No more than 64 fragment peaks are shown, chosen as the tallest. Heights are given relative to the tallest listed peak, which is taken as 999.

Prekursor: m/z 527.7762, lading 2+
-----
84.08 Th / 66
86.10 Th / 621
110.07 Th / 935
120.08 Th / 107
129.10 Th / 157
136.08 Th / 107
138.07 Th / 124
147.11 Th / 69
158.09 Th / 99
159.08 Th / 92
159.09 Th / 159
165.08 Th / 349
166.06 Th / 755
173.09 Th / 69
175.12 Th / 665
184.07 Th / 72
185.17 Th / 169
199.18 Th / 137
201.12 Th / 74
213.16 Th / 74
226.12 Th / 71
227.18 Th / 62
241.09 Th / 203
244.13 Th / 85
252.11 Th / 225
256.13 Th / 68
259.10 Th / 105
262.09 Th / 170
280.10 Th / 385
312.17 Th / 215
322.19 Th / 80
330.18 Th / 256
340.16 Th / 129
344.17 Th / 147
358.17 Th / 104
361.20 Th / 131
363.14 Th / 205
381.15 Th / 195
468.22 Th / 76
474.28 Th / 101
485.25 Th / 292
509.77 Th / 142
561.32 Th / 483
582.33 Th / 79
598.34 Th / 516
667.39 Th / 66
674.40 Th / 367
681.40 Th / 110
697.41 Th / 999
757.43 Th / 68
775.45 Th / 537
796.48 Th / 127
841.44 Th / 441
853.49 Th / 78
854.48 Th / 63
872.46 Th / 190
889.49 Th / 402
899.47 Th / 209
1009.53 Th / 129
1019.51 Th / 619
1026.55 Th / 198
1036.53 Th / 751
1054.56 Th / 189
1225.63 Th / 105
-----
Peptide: (fo)-HNTLSLWR
Chance of being right: 90%
Elemental formula: C47H71N15O13; Theoretical neutral mass: 1053.5356 Da; Precursor error: +2.1 ppm; Explained intensity: 47%; Source protein: Ribosomal protein L15 (SMACR_02458, A0A8S8ZS62); Measured neutral mass: 1053.538 Da
Explained peaks:
ion	m/z
y1	175.12
y2	361.20
y3	474.28
y4	561.32
y5	674.40
y6	775.45
y7	889.49
b1	166.06
b2	280.10
b3	381.15
y1-NH3	158.09
y2-NH3	344.17
y6-H2O	757.43
y7-NH3	872.46
b2-H2O	262.09
b3-H2O	363.14
a1	138.07
a2	252.11
internal LS	201.12
L/I immonium	86.10
H immonium	110.07
W immonium	159.09

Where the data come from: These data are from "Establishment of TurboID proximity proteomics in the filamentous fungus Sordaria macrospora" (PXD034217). Origin (species): Sordaria macrospora. Recorded for this sample: material: mycelium; medium: Sordaria Westergaard's medium with 50 nM biotin and 40 mg/L arginine; time: 4 days growth; treatment: biotin boost 10 µM, 30 min; extract: biotin affinity purification (Strep-Tactin). enzyme=trypsin. MS instrument: Q Exactive HF. Note that fragments of known charge are reported as if singly charged.